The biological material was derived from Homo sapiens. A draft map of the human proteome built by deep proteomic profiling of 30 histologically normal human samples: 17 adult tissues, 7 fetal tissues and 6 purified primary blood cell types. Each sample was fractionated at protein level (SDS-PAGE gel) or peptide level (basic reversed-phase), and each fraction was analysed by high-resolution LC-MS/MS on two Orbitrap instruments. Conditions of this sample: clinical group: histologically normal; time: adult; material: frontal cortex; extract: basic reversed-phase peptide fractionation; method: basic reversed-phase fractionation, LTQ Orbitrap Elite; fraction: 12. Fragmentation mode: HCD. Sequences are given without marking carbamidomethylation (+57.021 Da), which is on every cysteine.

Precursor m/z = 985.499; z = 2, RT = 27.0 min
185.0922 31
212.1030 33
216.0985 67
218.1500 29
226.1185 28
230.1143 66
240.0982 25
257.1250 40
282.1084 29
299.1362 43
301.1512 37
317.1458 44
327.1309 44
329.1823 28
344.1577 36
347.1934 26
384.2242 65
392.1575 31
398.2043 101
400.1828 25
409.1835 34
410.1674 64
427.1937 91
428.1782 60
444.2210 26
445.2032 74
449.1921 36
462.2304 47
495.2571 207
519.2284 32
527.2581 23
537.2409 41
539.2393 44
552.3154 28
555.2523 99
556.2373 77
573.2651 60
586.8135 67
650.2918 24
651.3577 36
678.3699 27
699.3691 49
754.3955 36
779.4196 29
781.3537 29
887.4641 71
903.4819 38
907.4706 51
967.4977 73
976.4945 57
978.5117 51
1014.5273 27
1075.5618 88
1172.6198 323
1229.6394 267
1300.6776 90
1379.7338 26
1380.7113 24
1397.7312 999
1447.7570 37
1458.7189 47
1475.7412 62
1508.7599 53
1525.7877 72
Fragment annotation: b2-18 (212.1030) | int SQ (216.0985) | int QP (226.1185) | b2 (230.1143) | int QQ (257.1250) | b3-18 (299.1362) | y3 (301.1512) | b3 (317.1458) | int SQQ (344.1577) | y4 (398.2043) | b4-18 (427.1937) | b4-17 (428.1782) | b4 (445.2032) | y5 (495.2571) | b5-18 (555.2523) | b5-17 (556.2373) | b5 (573.2651) | y11^2 (586.8135) | y6 (651.3577) | int PPAQQR (678.3699) | y14^2 (699.3691) | y7 (779.4196) | b8-17 (781.3537) | y8 (907.4706) | precursor-18^2 (976.4945) | y9 (978.5117) | y10 (1075.5618) | y11 (1172.6198) | y12 (1229.6394) | y13 (1300.6776) | y14-17 (1380.7113) | y14 (1397.7312) | b14-17 (1458.7189) | b14 (1475.7412) | y15-17 (1508.7599) | y15 (1525.7877)
Top candidate: QTSQQPAGPPAQQRPPPQG
Chance of being right: 99%
Could also be: none in contention
Chemical formula: C83H132N28O28 | Share of listed intensity explained: 78% | Backbone bonds with an ion: 15 of 18 | Protein: Synapsin-1 (SYN1, P17600) | Residues: 447-465 | Precursor neutral mass: 1968.983 Da